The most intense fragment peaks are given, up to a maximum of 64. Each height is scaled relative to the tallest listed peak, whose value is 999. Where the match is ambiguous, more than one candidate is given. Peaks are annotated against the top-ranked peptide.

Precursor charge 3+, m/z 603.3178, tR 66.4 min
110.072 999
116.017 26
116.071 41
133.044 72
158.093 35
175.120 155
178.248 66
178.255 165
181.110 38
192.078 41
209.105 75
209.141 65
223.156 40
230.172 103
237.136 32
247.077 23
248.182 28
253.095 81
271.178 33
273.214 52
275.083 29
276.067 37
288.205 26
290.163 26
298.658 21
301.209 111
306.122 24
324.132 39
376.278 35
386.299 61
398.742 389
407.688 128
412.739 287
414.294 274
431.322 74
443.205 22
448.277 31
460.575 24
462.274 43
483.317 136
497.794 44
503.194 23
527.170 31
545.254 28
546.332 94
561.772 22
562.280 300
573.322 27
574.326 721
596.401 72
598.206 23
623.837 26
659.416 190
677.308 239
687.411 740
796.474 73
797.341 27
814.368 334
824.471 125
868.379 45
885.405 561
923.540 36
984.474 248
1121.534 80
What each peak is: y1 +R (175.120) | y2 +L (288.205) | y4 +C[+57.0215]N (562.280) | y5 +D (677.308) | y6 +H (814.368) | y6^2 (407.688) | y7 +A (885.405) | y7^2 (443.205) | y8 +V (984.474) | y9 +H (1121.534) | b1 +[+229.1629]-A (301.209) | b2 +I (414.294) | b3 +C[+57.0215] (574.326) | b4 +L (687.411) | b5 +H (824.471) | b5^2 (412.739) | b6 +V (923.540) | b6^2 (462.274) | b7^2 +A (497.794) | b9^2 +HD (623.837) | y1-NH3 (158.093) | y2-NH3 (271.178) | y4-NH3 (545.254) | y6-NH3 (797.341) | y7-NH3 (868.379) | a1 (273.214) | a2 (386.299) | a3 (546.332) | a4 (659.416) | a5 (796.474) | int AH-CO (181.110) | int AH (209.105) | int HV-CO (209.141) | int HV (237.136) | int HD (253.095) | int C[+57.0215]N (275.083) | int DC[+57.0215] (276.067) | int AHD (324.132) | int DC[+57.0215]NL (503.194) | int HDC[+57.0215]N (527.170) | imm. H (110.072) | imm. C(cam) (133.044) | tag ion (230.172)
Proposed sequence: [+229.1629]-AIC[+57.0215]LHVAHDC[+57.0215]NLR (confidence 99%)
Modifications: a TMT 6/10/11-plex tag on the N-terminus, carbamidomethylation on C3 and carbamidomethylation on C10 | Elemental formula: C73[13C]4H127N24[15N]O21S2 | Monoisotopic mass: 1806.9184 Da | Error: +7.3 ppm | Matched intensity: 84% | Precursor neutral mass: 1806.932 Da | Order taken from the database: C10-N11

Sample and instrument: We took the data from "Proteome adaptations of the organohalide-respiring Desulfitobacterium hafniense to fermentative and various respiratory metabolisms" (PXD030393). Sample species: Desulfitobacterium hafniense DCB-2. The sample: strain: DCB-2; material: cells; extract: OFF-Gel peptide fraction; fraction: 10. The protease used was trypsin. Run on Orbitrap Fusion Lumos, fragmented with HCD.